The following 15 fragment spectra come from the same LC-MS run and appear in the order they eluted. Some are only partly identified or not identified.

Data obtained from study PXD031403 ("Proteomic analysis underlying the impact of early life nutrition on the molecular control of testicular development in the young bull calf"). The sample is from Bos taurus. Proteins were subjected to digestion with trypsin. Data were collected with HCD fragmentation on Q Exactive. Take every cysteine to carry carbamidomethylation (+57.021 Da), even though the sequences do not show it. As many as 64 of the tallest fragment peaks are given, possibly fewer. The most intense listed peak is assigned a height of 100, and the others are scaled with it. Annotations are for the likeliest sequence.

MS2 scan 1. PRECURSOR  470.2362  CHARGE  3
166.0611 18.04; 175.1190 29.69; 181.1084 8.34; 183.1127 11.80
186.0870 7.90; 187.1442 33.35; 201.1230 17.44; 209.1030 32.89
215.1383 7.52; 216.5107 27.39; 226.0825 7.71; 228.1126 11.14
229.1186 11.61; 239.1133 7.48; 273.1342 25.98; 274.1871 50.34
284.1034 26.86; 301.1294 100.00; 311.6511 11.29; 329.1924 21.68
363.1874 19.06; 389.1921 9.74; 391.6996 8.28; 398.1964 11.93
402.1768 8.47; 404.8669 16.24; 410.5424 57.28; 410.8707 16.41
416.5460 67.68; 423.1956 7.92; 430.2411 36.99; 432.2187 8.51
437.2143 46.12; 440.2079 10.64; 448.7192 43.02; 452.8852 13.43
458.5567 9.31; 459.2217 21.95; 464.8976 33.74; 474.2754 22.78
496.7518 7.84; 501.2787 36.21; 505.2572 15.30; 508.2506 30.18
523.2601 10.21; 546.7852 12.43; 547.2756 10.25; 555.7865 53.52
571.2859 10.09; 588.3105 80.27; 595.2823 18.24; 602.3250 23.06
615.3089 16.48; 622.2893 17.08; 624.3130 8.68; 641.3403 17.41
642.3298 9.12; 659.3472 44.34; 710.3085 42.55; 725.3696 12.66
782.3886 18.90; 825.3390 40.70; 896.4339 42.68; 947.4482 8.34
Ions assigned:
175.1190: y1
329.1924: y3
430.2411: y4
501.2787: y5
602.3250: y6
659.3472: y7
209.1030: b2
437.2143: b4
508.2506: b5
622.2893: b6
311.6511: b6(2+)
641.3403: y7-H2O
181.1084: a2
Best candidate: HALDANQGTATGPR
Chance of being right: 0.99
Mods: none
Source protein: Pyruvate dehydrogenase protein X component (PDHX, P22439)
Probable second peptide in the scan: YHTINGHNAEVR/3 at m/z 470.90, with y2 274.1871, b2 301.1294, b3 402.1768, y5 588.3105, y6 725.3696, y7 782.3886, y8 896.4339

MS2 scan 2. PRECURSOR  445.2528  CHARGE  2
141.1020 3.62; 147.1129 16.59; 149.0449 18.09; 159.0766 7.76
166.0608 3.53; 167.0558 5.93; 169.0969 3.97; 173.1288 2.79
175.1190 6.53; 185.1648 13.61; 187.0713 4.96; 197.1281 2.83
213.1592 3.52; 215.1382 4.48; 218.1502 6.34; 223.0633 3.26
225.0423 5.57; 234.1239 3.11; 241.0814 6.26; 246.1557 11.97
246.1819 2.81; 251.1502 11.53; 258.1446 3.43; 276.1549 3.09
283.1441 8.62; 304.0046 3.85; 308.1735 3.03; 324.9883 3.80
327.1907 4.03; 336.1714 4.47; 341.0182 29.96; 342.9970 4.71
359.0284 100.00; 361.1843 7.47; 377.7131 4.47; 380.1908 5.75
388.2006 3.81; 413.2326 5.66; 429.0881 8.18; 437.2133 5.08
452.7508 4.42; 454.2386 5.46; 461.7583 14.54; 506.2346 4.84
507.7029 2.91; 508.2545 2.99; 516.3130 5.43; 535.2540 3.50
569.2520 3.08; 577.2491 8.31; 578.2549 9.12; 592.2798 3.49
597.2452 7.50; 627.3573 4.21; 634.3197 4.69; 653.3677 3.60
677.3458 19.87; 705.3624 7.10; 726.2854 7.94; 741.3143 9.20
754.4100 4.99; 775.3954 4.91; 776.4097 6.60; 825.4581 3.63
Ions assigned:
147.1129: y1
246.1819: y2
677.3458: y6
776.4097: y7
213.1592: b2
185.1648: a2
Best candidate: LVTDQSVK
Chance of being right: 0.70
Other possibilities: something else, 0.30
Probable second peptide in the scan: IHEGCEEPATHNALAK/4 at m/z 444.96, with y2 218.1502, b2 251.1502, b3 380.1908, b4 437.2133, y5 516.3130, b5 597.2452, y6 653.3677, b6 726.2854, y8 825.4581

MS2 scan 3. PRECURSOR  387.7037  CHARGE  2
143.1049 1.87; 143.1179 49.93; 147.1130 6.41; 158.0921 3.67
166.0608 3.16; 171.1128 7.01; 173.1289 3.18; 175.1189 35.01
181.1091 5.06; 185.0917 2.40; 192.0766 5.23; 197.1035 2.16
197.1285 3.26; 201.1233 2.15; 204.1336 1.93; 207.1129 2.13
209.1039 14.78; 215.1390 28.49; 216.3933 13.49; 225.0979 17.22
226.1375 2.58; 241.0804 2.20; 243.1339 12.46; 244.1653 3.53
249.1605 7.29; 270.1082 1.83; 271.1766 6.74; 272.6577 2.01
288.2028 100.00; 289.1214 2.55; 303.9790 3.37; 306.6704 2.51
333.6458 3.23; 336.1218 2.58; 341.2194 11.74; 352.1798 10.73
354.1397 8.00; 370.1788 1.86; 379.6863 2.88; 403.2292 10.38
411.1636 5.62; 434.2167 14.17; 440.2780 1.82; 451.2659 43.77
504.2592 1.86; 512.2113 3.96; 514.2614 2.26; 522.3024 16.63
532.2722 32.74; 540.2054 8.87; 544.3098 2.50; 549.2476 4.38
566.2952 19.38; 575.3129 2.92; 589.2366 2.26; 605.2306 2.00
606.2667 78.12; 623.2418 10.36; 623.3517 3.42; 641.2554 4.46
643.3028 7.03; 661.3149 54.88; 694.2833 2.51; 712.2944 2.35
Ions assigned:
147.1130: y1
204.1336: y2
403.2292: y4
532.2722: y5
661.3149: y6
243.1339: b2
514.2614: y5-H2O
643.3028: y6-H2O
215.1390: a2
Best candidate: LEEAQGK
Chance of being right: 0.99
Mods: none
Source protein: Coiled-coil domain containing 57 (CCDC57, A0AAA9RUR1)

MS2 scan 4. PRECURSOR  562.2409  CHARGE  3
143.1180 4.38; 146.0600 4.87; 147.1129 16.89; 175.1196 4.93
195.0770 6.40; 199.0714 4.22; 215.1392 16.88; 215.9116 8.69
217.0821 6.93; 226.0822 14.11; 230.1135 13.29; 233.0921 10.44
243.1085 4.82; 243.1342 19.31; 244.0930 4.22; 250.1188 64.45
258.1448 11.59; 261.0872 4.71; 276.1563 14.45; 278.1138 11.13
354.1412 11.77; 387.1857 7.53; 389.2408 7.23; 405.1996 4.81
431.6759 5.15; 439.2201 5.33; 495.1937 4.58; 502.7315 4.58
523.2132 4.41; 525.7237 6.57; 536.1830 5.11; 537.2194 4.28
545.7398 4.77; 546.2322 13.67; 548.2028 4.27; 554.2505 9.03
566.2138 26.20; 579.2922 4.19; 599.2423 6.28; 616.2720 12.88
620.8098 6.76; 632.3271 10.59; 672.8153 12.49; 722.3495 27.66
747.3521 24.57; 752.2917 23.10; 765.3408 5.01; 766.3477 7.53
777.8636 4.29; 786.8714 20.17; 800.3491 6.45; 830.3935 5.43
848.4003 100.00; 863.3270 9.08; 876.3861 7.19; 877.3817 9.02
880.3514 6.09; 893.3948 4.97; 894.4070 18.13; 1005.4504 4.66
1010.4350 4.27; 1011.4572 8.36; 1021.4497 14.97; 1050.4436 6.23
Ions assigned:
175.1196: y1
800.3491: y6
1050.4436: y8
525.7237: y8(2+)
599.2423: y9(2+)
Best candidate: ASSELM(+15.99)SYCEQHAR
Chance of being right: 0.90
Mods: oxidation on M6
Source protein: Guanine nucleotide-binding protein G(I)/G(S)/G(O) subunit gamma-7 (GNG7, P30671)

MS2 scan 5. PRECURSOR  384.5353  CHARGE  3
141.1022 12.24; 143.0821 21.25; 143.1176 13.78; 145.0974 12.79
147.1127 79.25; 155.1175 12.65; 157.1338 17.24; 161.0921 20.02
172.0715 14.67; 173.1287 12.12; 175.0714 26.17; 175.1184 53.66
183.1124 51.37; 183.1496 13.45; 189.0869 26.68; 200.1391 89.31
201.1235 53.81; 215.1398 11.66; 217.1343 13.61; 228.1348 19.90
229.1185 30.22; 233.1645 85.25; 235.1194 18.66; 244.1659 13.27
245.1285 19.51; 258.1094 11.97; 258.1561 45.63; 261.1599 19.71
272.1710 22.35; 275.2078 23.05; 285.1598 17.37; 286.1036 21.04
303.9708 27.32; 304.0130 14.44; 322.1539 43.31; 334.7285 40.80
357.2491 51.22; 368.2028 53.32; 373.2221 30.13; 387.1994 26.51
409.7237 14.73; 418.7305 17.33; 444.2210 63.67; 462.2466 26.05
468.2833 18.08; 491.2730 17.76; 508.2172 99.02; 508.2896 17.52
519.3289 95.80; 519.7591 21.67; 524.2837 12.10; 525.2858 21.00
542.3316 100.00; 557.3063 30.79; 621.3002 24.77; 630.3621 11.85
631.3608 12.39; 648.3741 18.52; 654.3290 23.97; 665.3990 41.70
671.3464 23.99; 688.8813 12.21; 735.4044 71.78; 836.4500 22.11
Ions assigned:
147.1127: y1
275.2078: y2
519.3289: y4
648.3741: y5
735.4044: y6
368.2028: y6(2+)
836.4500: y7
418.7305: y7(2+)
462.2466: y8(2+)
519.7591: y9(2+)
229.1185: b2
630.3621: y5-H2O
409.7237: y7-H2O(2+)
201.1235: a2
373.2221: int PFK
Best candidate: LDSTSEPFKK
Chance of being right: 0.99
Mods: none
Source protein: TSC22 domain family member 1 (TSC22D1, F1N4X3)

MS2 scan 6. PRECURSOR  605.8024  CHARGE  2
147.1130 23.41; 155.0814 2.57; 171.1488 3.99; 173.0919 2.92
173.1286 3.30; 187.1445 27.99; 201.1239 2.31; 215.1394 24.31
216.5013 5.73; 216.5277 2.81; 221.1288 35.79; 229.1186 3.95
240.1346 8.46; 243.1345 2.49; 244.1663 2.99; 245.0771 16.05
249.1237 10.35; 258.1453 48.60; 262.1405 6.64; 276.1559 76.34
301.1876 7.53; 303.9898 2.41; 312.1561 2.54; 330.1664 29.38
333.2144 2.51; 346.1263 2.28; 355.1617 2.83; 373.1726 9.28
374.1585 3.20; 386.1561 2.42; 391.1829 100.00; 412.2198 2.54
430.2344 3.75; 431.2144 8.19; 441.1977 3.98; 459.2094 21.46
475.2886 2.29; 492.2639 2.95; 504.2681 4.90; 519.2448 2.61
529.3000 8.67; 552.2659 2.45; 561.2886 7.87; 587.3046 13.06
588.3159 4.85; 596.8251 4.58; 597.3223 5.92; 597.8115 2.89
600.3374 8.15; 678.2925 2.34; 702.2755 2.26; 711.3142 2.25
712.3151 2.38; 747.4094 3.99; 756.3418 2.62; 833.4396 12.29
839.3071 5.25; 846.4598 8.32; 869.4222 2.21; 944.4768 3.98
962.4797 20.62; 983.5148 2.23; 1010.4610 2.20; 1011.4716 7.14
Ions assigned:
147.1130: y1
333.2144: y3
833.4396: y8
962.4797: y9
249.1237: b2
944.4768: y9-H2O
221.1288: a2
Best candidate: TFEGSQVESVK
Chance of being right: 0.90
Mods: none
Source protein: Zinc finger CCCH-type containing 13 (ZC3H13, A0AAA9TT40)

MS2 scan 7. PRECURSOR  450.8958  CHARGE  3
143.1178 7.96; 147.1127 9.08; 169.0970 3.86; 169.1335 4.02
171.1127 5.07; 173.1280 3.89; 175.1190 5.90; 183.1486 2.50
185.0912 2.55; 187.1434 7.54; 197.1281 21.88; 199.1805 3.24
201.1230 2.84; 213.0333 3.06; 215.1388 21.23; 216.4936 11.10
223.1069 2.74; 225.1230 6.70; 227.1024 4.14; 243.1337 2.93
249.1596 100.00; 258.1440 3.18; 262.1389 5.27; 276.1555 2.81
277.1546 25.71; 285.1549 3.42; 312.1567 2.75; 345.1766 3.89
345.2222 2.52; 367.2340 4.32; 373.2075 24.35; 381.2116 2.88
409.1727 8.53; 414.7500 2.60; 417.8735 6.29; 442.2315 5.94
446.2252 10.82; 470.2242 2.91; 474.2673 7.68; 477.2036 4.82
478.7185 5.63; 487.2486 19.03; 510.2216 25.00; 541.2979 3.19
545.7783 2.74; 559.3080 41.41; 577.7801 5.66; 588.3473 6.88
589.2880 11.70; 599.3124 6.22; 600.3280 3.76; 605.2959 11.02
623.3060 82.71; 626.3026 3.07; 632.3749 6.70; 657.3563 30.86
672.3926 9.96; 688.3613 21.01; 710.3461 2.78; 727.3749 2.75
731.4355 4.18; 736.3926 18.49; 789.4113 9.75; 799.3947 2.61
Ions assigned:
147.1127: y1
262.1389: y2
409.1727: y3
577.7801: y9(2+)
626.3026: y10(2+)
417.8735: y10(3+)
197.1281: b2
345.1766: y3-CH4SO
545.7783: y9-CH4SO(2+)
169.1335: a2
Best candidate: VPSYEPLRM(+15.99)DK
Chance of being right: 0.90
Mods: oxidation on M9
Source protein: 5'-nucleotidase (NT5E, Q05927)

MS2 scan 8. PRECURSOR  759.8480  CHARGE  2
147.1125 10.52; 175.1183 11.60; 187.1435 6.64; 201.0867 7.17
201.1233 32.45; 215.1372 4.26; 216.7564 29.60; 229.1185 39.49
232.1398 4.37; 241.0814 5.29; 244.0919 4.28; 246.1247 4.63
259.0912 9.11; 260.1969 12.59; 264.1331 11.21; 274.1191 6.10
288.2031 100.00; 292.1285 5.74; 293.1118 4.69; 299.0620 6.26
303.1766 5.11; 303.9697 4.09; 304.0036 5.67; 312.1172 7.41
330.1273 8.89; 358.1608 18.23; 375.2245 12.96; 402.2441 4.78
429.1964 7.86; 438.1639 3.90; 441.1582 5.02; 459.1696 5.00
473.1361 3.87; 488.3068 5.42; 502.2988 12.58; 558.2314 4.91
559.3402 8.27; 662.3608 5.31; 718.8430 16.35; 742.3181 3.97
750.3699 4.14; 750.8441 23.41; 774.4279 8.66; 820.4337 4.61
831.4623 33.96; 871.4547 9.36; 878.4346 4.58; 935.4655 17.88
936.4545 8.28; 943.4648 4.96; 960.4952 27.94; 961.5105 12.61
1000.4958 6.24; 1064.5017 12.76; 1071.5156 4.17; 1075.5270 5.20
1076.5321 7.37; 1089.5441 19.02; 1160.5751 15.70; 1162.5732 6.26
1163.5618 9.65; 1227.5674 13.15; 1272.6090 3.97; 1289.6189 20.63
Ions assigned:
175.1183: y1
232.1398: y2
303.1766: y3
402.2441: y4
662.3608: y6
878.4346: y8
935.4655: y9
1064.5017: y10
1227.5674: y11
292.1285: b2
871.4547: y9-CH4SO
1163.5618: y11-CH4SO
274.1191: b2-H2O
438.1639: b3-NH3
264.1331: a2
750.8441: prec-H2O(2+)
Best candidate: QYYEGSEIM(+15.99)VAGR
Chance of being right: 0.99
Mods: oxidation on M9
Source protein: Inter-alpha-trypsin inhibitor heavy chain H1 (ITIH1, Q0VCM5)
Probable second peptide in the scan: VEEAEEGSQALDLK/2 at m/z 759.37, with y1 147.1125, b2 229.1185, y2 260.1969, b3 358.1608, y3 375.2245, b4 429.1964, y4 488.3068, y5 559.3402, y7 774.4279, y9 960.4952, y10 1089.5441, y11 1160.5751, y12 1289.6189

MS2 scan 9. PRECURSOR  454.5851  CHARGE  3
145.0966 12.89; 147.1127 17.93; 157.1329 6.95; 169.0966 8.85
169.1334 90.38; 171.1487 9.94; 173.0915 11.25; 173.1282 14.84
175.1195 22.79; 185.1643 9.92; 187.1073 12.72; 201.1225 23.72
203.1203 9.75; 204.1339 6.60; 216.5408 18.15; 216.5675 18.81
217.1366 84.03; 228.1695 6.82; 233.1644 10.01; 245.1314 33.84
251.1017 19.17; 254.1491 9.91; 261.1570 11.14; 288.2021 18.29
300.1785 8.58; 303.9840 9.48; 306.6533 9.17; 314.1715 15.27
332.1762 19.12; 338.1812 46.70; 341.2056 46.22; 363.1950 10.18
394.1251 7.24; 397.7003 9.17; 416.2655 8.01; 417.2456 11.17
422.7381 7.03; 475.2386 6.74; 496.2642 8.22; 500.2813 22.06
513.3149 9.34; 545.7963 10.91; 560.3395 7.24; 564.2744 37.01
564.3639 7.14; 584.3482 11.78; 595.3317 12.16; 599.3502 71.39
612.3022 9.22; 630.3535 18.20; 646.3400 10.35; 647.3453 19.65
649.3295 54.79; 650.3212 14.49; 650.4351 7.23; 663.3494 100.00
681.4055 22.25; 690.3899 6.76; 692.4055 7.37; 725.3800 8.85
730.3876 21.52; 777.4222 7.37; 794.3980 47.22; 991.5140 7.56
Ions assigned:
175.1195: y1
338.1812: y2
649.3295: y5
777.4222: y6
991.5140: y8
496.2642: y8(2+)
545.7963: y9(2+)
595.3317: y10(2+)
173.0915: b2
254.1491: b3-H2O
145.0966: a2
Best candidate: ATVVDVKPVDYR
Chance of being right: 0.99
Mods: none
Source protein: Replication protein A subunit (RPA1, Q0VCV0)

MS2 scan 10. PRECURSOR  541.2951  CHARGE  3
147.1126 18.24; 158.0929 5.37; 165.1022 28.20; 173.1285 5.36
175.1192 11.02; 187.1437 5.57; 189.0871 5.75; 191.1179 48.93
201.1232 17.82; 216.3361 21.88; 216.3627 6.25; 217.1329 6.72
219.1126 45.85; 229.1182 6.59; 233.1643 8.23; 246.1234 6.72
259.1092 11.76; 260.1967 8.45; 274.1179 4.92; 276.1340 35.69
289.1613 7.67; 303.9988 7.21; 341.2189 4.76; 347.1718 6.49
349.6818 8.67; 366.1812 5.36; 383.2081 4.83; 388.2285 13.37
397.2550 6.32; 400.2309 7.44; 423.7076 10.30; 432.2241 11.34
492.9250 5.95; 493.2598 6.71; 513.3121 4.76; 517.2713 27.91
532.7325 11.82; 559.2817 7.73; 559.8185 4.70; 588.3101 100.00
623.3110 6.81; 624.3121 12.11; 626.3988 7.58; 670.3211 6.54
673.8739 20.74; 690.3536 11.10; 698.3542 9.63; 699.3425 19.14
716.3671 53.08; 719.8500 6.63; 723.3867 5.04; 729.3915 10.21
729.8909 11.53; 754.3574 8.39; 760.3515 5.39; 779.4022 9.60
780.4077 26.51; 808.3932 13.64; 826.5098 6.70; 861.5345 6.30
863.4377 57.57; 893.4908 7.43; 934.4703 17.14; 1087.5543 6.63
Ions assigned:
147.1126: y1
260.1967: y2
397.2550: y3
861.5345: y7
559.8185: y9(2+)
673.8739: y11(2+)
276.1340: b2
259.1092: b2-NH3
Best candidate: FQDIEQTHLIHIK
Chance of being right: 0.90
Mods: none
Source protein: F-BAR domain only protein 2 (FCHO2, A0A3Q1NNG9)
Probable second peptide in the scan: FAFQAEVNR/2 at m/z 541.28, with y1 175.1192, b2 219.1126, y2 289.1613, b3 366.1812, y3 388.2285, y4 517.2713, y5 588.3101, y6 716.3671, y7 863.4377, y8 934.4703

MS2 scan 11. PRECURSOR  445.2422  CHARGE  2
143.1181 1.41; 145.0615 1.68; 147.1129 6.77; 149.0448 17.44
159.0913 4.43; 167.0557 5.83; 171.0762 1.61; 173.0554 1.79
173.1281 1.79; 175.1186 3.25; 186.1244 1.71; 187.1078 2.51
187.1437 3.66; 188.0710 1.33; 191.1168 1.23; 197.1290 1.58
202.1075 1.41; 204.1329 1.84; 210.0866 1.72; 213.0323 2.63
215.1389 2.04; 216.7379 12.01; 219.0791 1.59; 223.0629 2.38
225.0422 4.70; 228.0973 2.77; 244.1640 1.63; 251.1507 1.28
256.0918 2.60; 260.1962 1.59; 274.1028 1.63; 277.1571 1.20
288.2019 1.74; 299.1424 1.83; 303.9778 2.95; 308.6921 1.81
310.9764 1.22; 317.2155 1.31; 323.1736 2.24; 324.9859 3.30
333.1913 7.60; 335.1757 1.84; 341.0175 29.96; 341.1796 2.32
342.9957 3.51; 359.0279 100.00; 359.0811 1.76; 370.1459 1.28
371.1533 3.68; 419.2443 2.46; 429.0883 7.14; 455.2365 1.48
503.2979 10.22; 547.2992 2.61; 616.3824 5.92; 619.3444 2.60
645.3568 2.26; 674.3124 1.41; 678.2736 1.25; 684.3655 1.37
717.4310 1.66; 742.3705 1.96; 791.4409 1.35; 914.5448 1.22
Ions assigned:
147.1129: y1
333.1913: y2
503.2979: y4
616.3824: y5
308.6921: y5(2+)
717.4310: y6
173.0554: b2
274.1028: b3
256.0918: b3-H2O
145.0615: a2
159.0913: W immonium
Best candidate: DGTLGIWK
Chance of being right: 0.90
Mods: none

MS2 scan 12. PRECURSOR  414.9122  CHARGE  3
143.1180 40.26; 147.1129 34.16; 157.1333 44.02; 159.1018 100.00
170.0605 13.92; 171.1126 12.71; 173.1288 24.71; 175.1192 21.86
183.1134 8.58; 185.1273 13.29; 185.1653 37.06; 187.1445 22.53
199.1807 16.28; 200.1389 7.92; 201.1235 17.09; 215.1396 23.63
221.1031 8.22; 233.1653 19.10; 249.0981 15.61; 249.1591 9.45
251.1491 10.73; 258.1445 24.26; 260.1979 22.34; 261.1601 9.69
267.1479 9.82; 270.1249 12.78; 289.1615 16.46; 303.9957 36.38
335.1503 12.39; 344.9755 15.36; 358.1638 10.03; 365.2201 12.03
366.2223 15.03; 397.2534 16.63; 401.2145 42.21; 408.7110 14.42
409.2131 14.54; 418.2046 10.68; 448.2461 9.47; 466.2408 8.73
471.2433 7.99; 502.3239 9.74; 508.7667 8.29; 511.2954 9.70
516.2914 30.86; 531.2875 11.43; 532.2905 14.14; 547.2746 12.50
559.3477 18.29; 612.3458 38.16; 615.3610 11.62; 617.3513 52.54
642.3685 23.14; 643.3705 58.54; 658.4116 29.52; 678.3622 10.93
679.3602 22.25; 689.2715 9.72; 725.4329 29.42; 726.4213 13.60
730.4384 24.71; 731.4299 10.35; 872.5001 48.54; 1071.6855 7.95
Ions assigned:
147.1129: y1
260.1979: y2
397.2534: y3
511.2954: y4
612.3458: y5
725.4329: y6
872.5001: y7
201.1235: b2
258.1445: b3
183.1134: b2-H2O
173.1288: a2
466.2408: int LTNH
Best candidate: ISGIFLTNHIK
Chance of being right: 0.99
Mods: none
Source protein: Sulfhydryl oxidase (QSOX2, E1BBS6)

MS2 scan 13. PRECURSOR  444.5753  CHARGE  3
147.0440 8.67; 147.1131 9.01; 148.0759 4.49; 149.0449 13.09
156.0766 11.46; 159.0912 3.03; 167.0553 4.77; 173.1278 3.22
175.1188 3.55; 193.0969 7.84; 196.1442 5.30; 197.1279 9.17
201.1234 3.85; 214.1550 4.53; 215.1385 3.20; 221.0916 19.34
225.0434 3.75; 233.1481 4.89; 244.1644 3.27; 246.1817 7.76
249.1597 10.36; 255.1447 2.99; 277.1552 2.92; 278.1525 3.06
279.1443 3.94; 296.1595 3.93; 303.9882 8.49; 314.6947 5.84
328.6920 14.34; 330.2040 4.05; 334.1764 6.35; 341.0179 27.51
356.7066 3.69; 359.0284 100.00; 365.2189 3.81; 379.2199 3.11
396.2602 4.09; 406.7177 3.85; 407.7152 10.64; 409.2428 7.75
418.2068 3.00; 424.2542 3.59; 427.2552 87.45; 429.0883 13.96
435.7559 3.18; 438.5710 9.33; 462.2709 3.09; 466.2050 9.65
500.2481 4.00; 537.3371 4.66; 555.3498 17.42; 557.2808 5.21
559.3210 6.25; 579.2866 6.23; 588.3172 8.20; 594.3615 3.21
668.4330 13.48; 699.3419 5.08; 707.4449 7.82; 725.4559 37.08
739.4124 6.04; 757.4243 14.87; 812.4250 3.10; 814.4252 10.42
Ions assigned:
147.1131: y1
557.2808: y4
279.1443: y4(2+)
814.4252: y7
407.7152: y7(2+)
757.4243: b7-H2O
214.1550: a2
438.5710: prec-H2O(3+)
159.0912: W immonium
Best candidate: QIYLSGLHSWK
Chance of being right: 0.90
Mods: none
Source protein: Carnitine O-palmitoyltransferase 1, muscle isoform (CPT1A, A0A3Q1M507)
Probable second peptide in the scan: YGLKPPTL/2 at m/z 444.76, with b2 221.0916, y2 233.1481, y3 330.2040, b3 334.1764, y4 427.2552, b4 462.2709, y5 555.3498, b5 559.3210, y6 668.4330, y7 725.4559

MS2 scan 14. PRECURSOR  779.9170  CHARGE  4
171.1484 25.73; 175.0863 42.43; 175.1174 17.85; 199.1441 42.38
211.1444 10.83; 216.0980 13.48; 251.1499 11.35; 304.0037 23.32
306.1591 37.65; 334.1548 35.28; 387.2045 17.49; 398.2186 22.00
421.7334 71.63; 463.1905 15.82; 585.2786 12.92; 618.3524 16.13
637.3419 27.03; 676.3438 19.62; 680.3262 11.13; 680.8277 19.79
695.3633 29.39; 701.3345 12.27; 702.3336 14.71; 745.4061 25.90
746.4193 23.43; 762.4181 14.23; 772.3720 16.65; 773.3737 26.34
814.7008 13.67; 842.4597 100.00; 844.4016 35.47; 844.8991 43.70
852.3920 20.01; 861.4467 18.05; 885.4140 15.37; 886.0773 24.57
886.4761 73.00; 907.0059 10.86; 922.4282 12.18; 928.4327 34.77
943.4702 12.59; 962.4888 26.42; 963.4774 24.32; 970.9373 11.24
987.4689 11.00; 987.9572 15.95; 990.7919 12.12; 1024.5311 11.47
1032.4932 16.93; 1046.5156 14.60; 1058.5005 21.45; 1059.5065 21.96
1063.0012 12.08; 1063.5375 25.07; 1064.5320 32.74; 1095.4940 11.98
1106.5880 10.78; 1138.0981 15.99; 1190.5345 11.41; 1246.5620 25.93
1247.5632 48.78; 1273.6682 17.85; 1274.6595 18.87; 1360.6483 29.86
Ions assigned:
745.4061: y7
842.4597: y8
421.7334: y8(2+)
962.4888: y17(2+)
676.3438: b6
387.2045: b7(2+)
886.4761: b8
907.0059: b16(2+)
1138.0981: b20(2+)
Best candidate: ALHPQEPLPPIQQHILSM(+15.99)LDPPTEVTAK
Chance of being right: 0.90
Mods: oxidation on M18
Source protein: X-ray repair cross-complementing protein 5 (XRCC5, A0AAA9T9H6)

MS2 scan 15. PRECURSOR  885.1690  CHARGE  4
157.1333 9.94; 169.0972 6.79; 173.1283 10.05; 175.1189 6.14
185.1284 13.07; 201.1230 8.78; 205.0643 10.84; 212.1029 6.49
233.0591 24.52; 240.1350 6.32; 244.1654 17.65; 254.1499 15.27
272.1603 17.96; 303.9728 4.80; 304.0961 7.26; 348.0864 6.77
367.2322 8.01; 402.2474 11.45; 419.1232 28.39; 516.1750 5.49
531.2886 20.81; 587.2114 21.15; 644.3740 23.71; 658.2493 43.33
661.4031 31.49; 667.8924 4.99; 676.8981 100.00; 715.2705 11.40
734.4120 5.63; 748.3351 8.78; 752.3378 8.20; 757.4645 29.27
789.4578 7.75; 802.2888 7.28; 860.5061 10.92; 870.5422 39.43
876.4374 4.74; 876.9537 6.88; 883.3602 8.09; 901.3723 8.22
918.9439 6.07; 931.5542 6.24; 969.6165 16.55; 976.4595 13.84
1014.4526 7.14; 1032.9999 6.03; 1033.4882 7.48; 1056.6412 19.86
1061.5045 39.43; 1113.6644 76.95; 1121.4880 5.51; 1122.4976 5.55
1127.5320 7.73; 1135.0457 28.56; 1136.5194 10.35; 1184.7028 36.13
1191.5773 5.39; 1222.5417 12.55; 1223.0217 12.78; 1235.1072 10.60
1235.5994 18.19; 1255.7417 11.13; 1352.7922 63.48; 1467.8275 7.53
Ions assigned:
175.1189: y1
661.4031: y5
789.4578: y6
860.5061: y7
931.5542: y8
201.1230: b2
1121.4880: b19(2+)
1222.5417: b21(2+)
644.3740: y5-NH3
976.4595: b9-H2O
173.1283: a2
Best candidate: VTMDDFLTAHHEMGHIQYDMAYAAQPYLLR
Chance of being right: 0.90
Mods: none
Source protein: Angiotensin-converting enzyme 2 (ACE2, Q58DD0)